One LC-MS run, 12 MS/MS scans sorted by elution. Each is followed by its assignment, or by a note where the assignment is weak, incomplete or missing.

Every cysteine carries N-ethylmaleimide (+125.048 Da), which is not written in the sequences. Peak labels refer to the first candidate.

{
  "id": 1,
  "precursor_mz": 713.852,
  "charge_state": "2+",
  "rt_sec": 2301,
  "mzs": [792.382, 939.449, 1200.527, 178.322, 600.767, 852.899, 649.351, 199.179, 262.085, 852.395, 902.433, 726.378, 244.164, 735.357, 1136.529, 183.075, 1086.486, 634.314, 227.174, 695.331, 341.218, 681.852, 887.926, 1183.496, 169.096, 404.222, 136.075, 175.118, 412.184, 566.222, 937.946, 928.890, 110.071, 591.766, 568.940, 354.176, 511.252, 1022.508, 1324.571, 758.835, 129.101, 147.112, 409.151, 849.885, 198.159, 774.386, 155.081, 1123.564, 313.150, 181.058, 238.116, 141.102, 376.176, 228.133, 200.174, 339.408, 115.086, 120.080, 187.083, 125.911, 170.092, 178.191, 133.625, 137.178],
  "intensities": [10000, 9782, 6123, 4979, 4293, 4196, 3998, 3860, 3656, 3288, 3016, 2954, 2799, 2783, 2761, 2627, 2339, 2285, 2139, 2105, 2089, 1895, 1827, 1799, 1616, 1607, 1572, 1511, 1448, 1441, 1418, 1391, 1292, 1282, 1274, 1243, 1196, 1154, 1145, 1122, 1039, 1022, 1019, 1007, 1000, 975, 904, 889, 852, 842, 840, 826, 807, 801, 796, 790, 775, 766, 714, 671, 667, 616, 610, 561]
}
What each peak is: y1 (175.118) | y3 (404.222) | y5 (634.314) | y6 (735.357) | y7 (792.382) | y8 (939.449) | y9 (1086.486) | y10 (1200.527) | y10++ (600.767) | b2 (227.174) | b3 (341.218) | y10-CH4SO (1136.529) | y10-NH3 (1183.496) | y10-H2O++ (591.766) | a2 (199.179) | p-CH4SO++ (681.852) | internal IN (228.133) | internal NM[+15.9949] (262.085) | internal NM[+15.9949]F (409.151) | imm. F (120.080)
Suggested sequence: IINM[+15.9949]FGTTETQR
ID confidence: 99%
Chemical formula: C60H99N17O21S | Observed mass: 1425.689 Da

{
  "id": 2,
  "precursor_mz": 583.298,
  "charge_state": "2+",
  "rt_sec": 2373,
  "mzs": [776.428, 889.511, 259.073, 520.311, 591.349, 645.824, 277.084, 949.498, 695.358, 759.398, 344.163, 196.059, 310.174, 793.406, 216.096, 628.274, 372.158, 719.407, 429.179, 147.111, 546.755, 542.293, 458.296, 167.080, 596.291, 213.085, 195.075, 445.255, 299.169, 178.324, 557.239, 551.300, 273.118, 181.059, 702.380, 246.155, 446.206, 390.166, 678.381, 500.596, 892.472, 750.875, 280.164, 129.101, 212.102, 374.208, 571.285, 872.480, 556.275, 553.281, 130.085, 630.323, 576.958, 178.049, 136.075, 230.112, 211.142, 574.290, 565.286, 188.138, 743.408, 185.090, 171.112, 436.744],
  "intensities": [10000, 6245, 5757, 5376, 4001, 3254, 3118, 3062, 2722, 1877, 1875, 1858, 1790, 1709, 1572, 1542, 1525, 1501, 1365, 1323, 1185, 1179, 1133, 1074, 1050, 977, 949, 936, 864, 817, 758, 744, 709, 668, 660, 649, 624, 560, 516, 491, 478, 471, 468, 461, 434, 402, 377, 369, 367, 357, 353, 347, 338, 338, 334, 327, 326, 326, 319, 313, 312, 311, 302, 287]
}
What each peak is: y1 (147.111) | y2 (310.174) | y4 (520.311) | y5 (591.349) | y6 (719.407) | y7 (776.428) | y8 (889.511) | y8++ (445.255) | b2 (277.084) | b3 (390.166) | y1-H2O (129.101) | y1-NH3 (130.085) | y6-NH3 (702.380) | y7-NH3 (759.398) | y8-NH3 (872.480) | y8-NH3++ (436.744) | b2-CH4SO (213.085) | b2-H2O (259.073) | b3-H2O (372.158) | b4-H2O (429.179) | b5-H2O (557.239) | b6-H2O (628.274) | p-CH4SO++ (551.300) | p-H2O++ (574.290) | internal IG (171.112) | internal PL (211.142) | internal IGQ (299.169) | internal PLY (374.208) | internal M[+15.9949]IGQ (446.206) | imm. Y (136.075)
Suggested sequence: EM[+15.9949]IGQAPLYK
ID confidence: 99%
Chemical formula: C52H84N12O16S | Observed mass: 1164.581 Da

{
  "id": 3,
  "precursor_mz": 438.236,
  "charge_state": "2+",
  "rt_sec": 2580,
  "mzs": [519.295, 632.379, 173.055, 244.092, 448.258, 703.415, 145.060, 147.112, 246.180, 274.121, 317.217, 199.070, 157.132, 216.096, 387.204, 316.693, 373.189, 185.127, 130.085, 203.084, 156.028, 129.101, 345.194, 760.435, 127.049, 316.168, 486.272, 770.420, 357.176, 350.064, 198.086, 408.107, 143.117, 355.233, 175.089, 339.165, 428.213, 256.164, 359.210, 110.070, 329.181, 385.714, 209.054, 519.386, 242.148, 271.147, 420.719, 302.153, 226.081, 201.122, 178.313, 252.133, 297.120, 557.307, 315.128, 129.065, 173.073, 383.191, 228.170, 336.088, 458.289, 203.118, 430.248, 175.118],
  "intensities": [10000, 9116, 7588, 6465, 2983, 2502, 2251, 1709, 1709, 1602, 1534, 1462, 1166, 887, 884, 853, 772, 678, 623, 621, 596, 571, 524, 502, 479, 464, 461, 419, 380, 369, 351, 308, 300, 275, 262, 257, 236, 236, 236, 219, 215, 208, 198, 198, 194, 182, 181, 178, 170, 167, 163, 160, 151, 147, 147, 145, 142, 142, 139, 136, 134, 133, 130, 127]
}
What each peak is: y1 (147.112) | y2 (246.180) | y3 (317.217) | y4 (448.258) | y5 (519.295) | y6 (632.379) | y6++ (316.693) | y7 (703.415) | y8 (760.435) | b2 (173.055) | b3 (244.092) | b4 (357.176) | b5 (428.213) | y1-H2O (129.101) | y1-NH3 (130.085) | y2-H2O (228.170) | y4-H2O (430.248) | b3-H2O (226.081) | b4-H2O (339.165) | a2 (145.060) | a3 (216.096) | a4 (329.181) | internal GA (129.065) | internal AL-CO (157.132) | internal AM-CO (175.089) | internal AL (185.127) | internal AM (203.084) | internal GAL (242.148) | internal ALA (256.164) | internal AMA (274.121) | internal MAV (302.153) | internal LAM (316.168) | internal AMAV (373.189) | internal ALAM (387.204)
Suggested sequence: DGALAMAVK
ID confidence: 99%
Chemical formula: C37H66N10O12S | Observed mass: 874.457 Da

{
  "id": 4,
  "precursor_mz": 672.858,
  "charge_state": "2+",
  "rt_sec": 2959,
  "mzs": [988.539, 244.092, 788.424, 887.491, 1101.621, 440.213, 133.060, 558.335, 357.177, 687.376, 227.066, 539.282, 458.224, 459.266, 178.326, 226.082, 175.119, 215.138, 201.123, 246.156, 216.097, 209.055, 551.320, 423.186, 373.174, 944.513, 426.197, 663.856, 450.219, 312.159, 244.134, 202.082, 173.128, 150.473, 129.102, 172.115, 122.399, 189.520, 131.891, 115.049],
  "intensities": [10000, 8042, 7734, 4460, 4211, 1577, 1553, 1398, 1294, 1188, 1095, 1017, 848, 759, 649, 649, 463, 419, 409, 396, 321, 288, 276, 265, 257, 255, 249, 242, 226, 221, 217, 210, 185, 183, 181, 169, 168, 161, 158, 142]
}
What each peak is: y1 (175.119) | y2 (246.156) | y4 (459.266) | y5 (558.335) | y6 (687.376) | y7 (788.424) | y8 (887.491) | y9 (988.539) | y10 (1101.621) | y10++ (551.320) | b2 (244.092) | b3 (357.177) | b4 (458.224) | b2-H2O (226.082) | b2-NH3 (227.066) | b4-H2O (440.213) | b5-H2O (539.282) | a2 (216.097) | p-H2O++ (663.856) | internal TV-CO (173.128) | internal TV (201.123) | internal IT (215.138)
Suggested sequence: DQITVTEVNVAR
ID confidence: 99%
Chemical formula: C56H97N17O21 | Observed mass: 1343.701 Da

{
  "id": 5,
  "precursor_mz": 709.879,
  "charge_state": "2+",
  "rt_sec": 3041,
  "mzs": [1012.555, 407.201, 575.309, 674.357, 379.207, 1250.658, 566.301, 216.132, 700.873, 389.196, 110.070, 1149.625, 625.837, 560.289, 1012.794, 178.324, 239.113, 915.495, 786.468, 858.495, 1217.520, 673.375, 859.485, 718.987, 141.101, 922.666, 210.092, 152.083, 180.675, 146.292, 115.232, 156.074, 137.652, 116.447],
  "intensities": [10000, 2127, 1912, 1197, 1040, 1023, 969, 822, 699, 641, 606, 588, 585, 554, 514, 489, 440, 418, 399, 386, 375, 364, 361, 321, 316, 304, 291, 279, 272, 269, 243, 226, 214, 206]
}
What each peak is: y4 (560.289) | y5 (673.375) | y6 (786.468) | y7 (915.495) | y8 (1012.555) | y9 (1149.625) | y9++ (575.309) | y10 (1250.658) | y10++ (625.837) | y11++ (674.357) | b4 (407.201) | y9-H2O++ (566.301) | b4-H2O (389.196) | a2 (141.101) | a4 (379.207) | p-H2O++ (700.873) | internal TH (239.113) | imm. H (110.070)
Suggested sequence: APTHPELLWAQR
ID confidence: 99%
Chemical formula: C65H99N19O17 | Observed mass: 1417.743 Da

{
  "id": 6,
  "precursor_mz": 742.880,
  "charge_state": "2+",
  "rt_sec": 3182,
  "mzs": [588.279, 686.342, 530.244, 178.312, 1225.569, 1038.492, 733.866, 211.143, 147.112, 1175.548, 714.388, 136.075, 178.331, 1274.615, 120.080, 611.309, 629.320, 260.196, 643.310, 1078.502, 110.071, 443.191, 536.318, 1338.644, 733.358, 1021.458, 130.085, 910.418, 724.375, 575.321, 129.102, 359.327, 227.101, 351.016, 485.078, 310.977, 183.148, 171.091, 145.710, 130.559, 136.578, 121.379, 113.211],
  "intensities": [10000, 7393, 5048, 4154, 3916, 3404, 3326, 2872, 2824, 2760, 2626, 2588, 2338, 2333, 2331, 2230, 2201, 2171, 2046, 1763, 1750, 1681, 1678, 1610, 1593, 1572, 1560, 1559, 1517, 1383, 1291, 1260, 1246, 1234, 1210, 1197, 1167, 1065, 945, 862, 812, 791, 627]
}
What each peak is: y1 (147.112) | y2 (260.196) | y4 (536.318) | y7 (910.418) | y8 (1038.492) | y9 (1175.548) | y9++ (588.279) | y10 (1274.615) | y11++ (686.342) | b2 (211.143) | b5 (575.321) | b9 (1078.502) | b10 (1225.569) | b11 (1338.644) | y1-H2O (129.102) | y1-NH3 (130.085) | y8-NH3 (1021.458) | a2 (183.148) | p-H2O++ (733.866) | imm. H (110.071) | imm. F (120.080)
Suggested sequence: LPVHQQMDEFLK
ID confidence: 99%
Chemical formula: C67H105N17O19S | Observed mass: 1483.745 Da

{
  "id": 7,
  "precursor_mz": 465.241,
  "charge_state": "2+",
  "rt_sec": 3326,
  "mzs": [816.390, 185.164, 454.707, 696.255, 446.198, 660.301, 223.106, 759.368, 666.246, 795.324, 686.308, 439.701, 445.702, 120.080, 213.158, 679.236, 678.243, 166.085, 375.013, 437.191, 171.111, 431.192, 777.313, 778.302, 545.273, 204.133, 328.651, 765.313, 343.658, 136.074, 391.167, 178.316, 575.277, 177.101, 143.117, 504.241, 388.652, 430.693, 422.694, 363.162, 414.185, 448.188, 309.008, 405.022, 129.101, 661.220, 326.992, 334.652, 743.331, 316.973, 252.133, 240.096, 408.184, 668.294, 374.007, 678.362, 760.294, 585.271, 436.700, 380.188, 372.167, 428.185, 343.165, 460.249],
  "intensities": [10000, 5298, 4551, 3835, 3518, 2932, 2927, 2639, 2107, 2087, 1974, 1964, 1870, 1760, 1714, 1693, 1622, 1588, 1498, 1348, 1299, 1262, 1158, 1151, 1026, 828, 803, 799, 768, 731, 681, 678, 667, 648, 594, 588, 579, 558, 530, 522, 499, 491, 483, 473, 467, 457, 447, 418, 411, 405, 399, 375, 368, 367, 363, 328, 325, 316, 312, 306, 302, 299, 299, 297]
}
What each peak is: y2 (204.133) | y4 (545.273) | y5 (660.301) | y6 (759.368) | y6++ (380.188) | y7 (816.390) | b2 (171.111) | y1-H2O (129.101) | a2 (143.117)
Suggested sequence: LGVDCLGK
ID confidence: 99%
Chemical formula: C40H68N10O13S | Observed mass: 928.467 Da

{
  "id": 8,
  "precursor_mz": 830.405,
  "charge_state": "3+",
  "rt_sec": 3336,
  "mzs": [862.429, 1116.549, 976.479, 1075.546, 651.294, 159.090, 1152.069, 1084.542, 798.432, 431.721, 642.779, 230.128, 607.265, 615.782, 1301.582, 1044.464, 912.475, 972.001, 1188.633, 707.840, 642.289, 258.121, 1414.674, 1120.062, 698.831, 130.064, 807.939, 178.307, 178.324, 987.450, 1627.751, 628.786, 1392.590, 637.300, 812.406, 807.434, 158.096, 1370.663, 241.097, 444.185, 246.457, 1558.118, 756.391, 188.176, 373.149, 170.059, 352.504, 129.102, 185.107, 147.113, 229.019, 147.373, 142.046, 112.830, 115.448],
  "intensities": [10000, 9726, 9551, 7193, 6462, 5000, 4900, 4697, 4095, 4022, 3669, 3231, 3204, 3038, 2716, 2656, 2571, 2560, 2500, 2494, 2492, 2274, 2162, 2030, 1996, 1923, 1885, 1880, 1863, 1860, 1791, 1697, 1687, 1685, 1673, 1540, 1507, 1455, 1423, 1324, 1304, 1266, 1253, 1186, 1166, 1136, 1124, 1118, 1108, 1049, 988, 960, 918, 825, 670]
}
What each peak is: y1 (147.113) | y7 (862.429) | y7++ (431.721) | y8 (976.479) | y9 (1075.546) | y10 (1188.633) | y17++ (972.001) | y20++ (1116.549) | y21++ (1152.069) | b2 (258.121) | b11++ (615.782) | b12 (1301.582) | b12++ (651.294) | b13 (1414.674) | b13++ (707.840) | y1-H2O (129.102) | y7-CH4SO (798.432) | y8-CH4SO (912.475) | y21-CH4SO++ (1120.062) | b6-H2O (642.289) | b11-NH3++ (607.265) | b12-NH3++ (642.779) | b13-H2O++ (698.831) | a2 (230.128) | imm. W (159.090)
Suggested sequence: WASSDLRDGNQALVNPM[+15.9949]TIEQK
ID confidence: 90%
Chemical formula: C105H169N31O37S | Observed mass: 2488.193 Da

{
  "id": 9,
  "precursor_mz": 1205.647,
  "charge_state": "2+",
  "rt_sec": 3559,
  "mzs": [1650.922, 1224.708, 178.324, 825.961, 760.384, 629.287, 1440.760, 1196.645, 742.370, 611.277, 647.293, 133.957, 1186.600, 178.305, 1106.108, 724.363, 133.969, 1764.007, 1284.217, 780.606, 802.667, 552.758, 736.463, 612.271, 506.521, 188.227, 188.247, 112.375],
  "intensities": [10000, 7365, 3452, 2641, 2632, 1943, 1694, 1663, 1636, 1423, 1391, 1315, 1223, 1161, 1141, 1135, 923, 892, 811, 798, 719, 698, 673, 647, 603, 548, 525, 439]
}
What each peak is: y12 (1224.708) | y14 (1440.760) | y16 (1650.922) | y16++ (825.961) | y17 (1764.007) | y22++ (1106.108) | b7 (647.293) | b8 (760.384) | b12 (1186.600) | b7-H2O (629.287) | b8-H2O (742.370) | p-H2O++ (1196.645)
Suggested sequence: AQTTSSAIPITDPNRPGSVILGSK
ID confidence: 60%
Observed mass: 2409.279 Da

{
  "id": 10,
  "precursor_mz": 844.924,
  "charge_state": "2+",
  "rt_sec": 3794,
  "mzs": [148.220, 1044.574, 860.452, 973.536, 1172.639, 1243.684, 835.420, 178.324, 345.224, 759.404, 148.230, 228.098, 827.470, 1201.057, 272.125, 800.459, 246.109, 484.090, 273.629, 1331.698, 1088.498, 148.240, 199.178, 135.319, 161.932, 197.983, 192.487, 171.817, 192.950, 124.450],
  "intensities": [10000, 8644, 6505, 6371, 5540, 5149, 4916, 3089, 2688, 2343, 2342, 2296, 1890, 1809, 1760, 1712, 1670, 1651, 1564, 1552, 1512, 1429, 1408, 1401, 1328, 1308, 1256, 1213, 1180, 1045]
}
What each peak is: y3 (345.224) | y7 (759.404) | y8 (860.452) | y9 (973.536) | y10 (1044.574) | y11 (1172.639) | y12 (1243.684) | b3 (246.109) | b3-H2O (228.098) | internal AAE (272.125)
Suggested sequence: SSAAEAQALTAEVDGLR
ID confidence: 99%
Chemical formula: C69H117N21O28 | Source protein: Cell wall surface anchor family protein (FGENESH: predicted gene_14.66, A0A0K3CQ97) | Position in protein: 1703-1719 | Observed mass: 1687.833 Da

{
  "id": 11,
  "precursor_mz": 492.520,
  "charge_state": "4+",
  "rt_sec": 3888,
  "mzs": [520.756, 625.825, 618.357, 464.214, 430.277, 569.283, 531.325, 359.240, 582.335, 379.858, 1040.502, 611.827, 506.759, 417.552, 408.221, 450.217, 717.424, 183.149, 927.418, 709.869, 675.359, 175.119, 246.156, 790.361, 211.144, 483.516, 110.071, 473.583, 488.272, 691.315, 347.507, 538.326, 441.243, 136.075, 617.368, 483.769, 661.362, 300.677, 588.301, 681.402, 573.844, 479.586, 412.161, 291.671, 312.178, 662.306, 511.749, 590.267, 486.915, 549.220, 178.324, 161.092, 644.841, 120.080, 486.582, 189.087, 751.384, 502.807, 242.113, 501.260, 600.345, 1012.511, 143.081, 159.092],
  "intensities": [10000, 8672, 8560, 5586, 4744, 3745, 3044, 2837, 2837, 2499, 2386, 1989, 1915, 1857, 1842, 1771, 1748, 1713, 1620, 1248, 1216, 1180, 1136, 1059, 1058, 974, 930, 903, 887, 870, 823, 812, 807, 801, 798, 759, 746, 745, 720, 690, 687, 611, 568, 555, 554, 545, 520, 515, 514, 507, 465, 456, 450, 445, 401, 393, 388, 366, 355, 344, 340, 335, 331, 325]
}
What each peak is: y1 (175.119) | y2 (312.178) | y4 (590.267) | y5 (691.315) | b11++ (582.335) | imm. H (110.071) | imm. Y (136.075)
Suggested sequence: [-17.0265]-QIVVRPVM[+15.9949]VAALTYDHR
ID confidence: 45%
Observed mass: 1966.051 Da

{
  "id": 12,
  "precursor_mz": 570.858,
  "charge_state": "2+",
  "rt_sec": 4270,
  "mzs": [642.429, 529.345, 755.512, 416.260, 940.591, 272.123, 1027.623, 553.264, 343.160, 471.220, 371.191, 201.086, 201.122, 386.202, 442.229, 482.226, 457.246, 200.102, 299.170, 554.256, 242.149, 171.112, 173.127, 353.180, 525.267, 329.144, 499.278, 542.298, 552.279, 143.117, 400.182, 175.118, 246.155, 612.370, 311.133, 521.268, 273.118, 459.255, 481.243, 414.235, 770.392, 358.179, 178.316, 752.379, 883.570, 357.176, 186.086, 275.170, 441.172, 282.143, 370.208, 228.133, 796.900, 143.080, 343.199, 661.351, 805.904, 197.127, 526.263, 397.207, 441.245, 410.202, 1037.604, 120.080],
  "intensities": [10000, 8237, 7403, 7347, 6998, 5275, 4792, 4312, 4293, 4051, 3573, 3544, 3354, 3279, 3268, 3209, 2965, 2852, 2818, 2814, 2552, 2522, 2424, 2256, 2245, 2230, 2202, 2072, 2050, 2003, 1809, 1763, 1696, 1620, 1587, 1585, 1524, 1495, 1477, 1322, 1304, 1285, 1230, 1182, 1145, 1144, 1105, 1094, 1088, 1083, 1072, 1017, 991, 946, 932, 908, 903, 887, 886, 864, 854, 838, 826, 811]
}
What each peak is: y1 (175.118) | y2 (246.155) | y4 (416.260) | y5 (529.345) | y6 (642.429) | y7 (755.512) | y8 (883.570) | y9 (940.591) | y10 (1027.623) | b2 (201.122) | b4 (386.202) | b6 (612.370) | a2 (173.127) | internal GIA (242.149) | internal SGQ (273.118) | internal GQL (299.170)
Suggested sequence: LSGQLLLGIAR
ID confidence: 99%
Chemical formula: C51H93N15O14 | Observed mass: 1139.701 Da

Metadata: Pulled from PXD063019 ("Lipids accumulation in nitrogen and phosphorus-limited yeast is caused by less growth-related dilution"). Organisms in this study: Yarrowia lipolytica and Rhodotorula toruloides. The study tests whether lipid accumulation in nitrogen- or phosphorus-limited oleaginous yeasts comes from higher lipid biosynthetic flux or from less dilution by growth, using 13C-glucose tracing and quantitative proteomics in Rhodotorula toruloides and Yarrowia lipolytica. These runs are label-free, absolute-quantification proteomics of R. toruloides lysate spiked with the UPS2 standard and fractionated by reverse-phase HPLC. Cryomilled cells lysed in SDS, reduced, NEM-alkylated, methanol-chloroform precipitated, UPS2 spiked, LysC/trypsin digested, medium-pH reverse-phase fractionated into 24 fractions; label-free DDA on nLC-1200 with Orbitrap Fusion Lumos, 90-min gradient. The sample: strain: IFO0880; material: cells; method: label-free data-dependent acquisition, Orbitrap Fusion Lumos. The protease used was trypsin. Acquired with HCD fragmentation.